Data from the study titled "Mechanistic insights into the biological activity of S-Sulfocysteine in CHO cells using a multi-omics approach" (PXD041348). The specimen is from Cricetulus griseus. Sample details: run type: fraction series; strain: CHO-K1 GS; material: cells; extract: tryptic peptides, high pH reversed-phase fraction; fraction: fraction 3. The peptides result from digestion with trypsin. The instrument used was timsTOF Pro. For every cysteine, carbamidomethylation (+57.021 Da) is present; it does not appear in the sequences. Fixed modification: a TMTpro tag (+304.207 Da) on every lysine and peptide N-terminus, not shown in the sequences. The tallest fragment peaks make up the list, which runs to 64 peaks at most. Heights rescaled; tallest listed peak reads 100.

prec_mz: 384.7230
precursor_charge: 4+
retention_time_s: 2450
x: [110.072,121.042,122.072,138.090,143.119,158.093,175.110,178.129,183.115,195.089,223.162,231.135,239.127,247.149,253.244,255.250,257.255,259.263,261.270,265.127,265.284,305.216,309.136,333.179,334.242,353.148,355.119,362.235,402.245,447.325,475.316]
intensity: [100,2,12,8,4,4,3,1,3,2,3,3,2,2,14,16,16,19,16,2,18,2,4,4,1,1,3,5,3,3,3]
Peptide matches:
1. GLHQVTGHGGLR | very likely
Modified residues: only the fixed ones | Elemental formula: C60[13C]7H111N21[15N]2O18 | Theoretical neutral mass: 1534.8653 Da | Error: -1.6 ppm | Bonds covered: 3 of 11 | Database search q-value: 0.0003 | Order not shown by the fragments: H3-H8, G9-R12
Annotated peaks:
110.072: imm H
158.093: y1-NH3
195.089: int(GH)
305.216: tag ion
334.242: a1
362.235: b1
402.245: y4
447.325: a2
475.316: b2